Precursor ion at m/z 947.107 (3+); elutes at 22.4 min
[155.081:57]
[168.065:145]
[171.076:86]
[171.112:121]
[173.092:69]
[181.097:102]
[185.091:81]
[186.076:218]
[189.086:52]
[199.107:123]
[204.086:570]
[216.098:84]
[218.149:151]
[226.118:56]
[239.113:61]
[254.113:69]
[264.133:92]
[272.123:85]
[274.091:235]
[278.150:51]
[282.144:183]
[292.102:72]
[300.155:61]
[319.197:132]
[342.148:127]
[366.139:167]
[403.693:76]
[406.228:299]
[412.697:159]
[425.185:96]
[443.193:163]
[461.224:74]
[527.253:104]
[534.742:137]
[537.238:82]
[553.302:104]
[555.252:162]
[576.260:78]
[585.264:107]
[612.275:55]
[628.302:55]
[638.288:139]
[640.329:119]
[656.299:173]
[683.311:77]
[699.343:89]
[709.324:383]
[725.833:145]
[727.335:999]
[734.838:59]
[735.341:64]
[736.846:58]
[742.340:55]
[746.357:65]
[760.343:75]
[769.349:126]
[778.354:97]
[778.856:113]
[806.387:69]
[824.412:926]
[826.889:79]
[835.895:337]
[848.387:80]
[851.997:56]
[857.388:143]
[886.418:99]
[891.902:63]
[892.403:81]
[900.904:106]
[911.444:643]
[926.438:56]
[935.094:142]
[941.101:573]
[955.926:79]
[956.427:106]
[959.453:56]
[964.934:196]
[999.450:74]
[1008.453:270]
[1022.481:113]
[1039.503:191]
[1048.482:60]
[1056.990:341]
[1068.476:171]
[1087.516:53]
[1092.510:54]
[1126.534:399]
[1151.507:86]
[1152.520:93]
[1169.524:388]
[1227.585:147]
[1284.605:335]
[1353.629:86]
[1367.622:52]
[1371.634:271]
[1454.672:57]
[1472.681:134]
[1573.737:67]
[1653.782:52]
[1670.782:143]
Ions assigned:
mz,ion
218.149,y2 +AK
319.197,y3 +T
406.228,y4 +S
553.302,y5 +F
640.329,y6 +S
824.412,y8 +PS
911.444,y9 +S
1039.503,y10 +Q
1126.534,y11 +S
1227.585,y12 +T
1284.605,y13 +G
1371.634,y14 +S
1472.681,y15 +T
736.846,y15(2+)
1573.737,y16 +T
1670.782,y17 +P
835.895,y17(2+)
886.418,y18(2+) +T
1092.510,y22(2+)
173.092,b2 +AT
555.252,b6
656.299,b7 +T
727.335,b8 +A
412.697,b9(2+) +P
461.224,b10(2+) +P
1068.476,b11 +M[Oxidation]
534.742,b11(2+)
1169.524,b12 +T
585.264,b12(2+)
1367.622,b14 +PT
734.838,b15(2+) +T
778.354,b16(2+) +S
857.388,b18(2+) +GT
900.904,b19(2+) +S
964.934,b20(2+) +Q
1008.453,b21(2+) +S
1022.481,y10-17
1353.629,y14-18
1454.672,y15-18
778.856,y16-17(2+)
826.889,y17-18(2+)
155.081,b2-18
537.238,b6-18
638.288,b7-18
709.324,b8-18
403.693,b9-18(2+)
1151.507,b12-18
576.260,b12-18(2+)
725.833,b15-18(2+)
769.349,b16-18(2+)
848.387,b18-18(2+)
891.902,b19-18(2+)
955.926,b20-18(2+)
956.427,b20-17(2+)
999.450,b21-18(2+)
527.253,a6
628.302,a7
699.343,a8
941.101,precursor-18(3+)
171.076,internal-ST-18
171.112,internal-TP-28
181.097,internal-TP-18
185.091,internal-SP
189.086,internal-ST
199.107,internal-TP
216.098,internal-SQ
239.113,internal-TH
254.113,internal-SPS-18
272.123,internal-SPS
282.144,internal-TPT-18
300.155,internal-TPT
342.148,internal-PPM[Oxidation]
443.193,internal-PPM[Oxidation]T
735.341,b15(2+) M+1
892.403,b19-18(2+) M+1
1152.520,b12-18 M+1
Matches:
1. ATGSTHTAPPM[Oxidation]TPTTSGTSQSPSSFSTAK: confident, 99%
Theoretical neutral mass: 2838.2978 Da
Matched intensity: 81%
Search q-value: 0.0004

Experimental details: The enzyme used for digestion was trypsin. Fragmentation type: HCD.